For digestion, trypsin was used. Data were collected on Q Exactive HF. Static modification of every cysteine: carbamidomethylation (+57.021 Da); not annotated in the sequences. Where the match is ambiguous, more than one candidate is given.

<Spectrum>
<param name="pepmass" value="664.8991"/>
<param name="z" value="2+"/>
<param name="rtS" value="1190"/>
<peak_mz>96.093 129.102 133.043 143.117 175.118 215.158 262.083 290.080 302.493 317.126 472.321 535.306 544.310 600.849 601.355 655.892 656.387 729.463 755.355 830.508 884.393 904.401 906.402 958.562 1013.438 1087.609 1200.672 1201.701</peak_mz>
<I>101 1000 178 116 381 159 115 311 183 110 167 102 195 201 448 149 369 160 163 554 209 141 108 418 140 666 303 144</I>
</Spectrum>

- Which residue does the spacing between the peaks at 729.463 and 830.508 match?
  They sit 101.045 apart, and that matches threonine (T) (residue mass 101.048).

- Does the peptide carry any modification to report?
  No.

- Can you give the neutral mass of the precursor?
  The calculation (m/z − 1.00728) × 2 returns 1327.784 Da.

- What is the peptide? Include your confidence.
  KLEQTKEALLR (99%)

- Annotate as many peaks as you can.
  y9 1087.609, y7 830.508, y8 958.562, y1 175.118, prec-NH3²⁺ 656.387, y10 1200.672, y10²⁺ 600.849, y9²⁺ 544.310, y4 472.321, y6 729.463, prec-H2O²⁺ 655.892, y9-H2O²⁺ 535.306
Probable co-eluting peptide: GVCEETSGAYEK, 2+, precursor 665.28. Ions: b3 317.126, y7 755.355, y8 884.393, y9 1013.438